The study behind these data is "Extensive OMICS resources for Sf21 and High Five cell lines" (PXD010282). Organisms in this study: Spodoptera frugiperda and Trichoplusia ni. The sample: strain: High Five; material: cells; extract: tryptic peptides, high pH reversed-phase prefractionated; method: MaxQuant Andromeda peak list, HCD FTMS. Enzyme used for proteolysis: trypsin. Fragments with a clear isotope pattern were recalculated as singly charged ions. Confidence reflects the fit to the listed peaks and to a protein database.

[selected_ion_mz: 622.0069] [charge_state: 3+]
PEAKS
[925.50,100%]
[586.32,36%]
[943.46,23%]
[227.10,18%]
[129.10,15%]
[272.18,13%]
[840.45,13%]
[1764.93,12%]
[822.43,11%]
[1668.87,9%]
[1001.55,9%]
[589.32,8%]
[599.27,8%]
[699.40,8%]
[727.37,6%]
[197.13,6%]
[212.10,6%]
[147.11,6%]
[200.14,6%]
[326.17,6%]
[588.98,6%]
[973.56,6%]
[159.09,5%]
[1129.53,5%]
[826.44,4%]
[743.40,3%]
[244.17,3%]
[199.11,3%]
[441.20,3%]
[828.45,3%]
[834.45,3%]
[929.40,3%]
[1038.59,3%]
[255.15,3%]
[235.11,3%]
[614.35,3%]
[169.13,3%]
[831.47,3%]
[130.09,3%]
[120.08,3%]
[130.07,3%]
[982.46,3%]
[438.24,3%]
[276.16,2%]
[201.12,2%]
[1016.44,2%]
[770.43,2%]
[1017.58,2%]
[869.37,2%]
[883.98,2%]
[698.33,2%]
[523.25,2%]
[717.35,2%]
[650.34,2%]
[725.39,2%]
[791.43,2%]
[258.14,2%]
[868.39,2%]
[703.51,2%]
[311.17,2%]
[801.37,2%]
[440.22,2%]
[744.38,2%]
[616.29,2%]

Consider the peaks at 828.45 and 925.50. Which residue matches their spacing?
The gap comes to 97.05. The residue that fits is proline (P), residue mass 97.05.

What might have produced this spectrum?
VPEVDSAKLPEIPNVEK [confident]

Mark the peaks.
y1-H2O	129.10
y1-NH3	130.09
y1	147.11
a2	169.13
b2	197.13
internal PE-CO	199.11
internal AK	200.14
internal PN	212.10
internal PE	227.10
y2-H2O	258.14
y2	276.16
internal PNV	311.17
b3	326.17
internal PNVE	440.22
internal PEVD	441.20
y5	586.32
y16 3+	588.98
y16 3+ isotope	589.32
internal PEVDSA	599.27
b7	698.33
y6	699.40
b8	826.44
y7	828.45
y15 2+	834.45
y8	925.50
y9	1038.59
y16	1764.93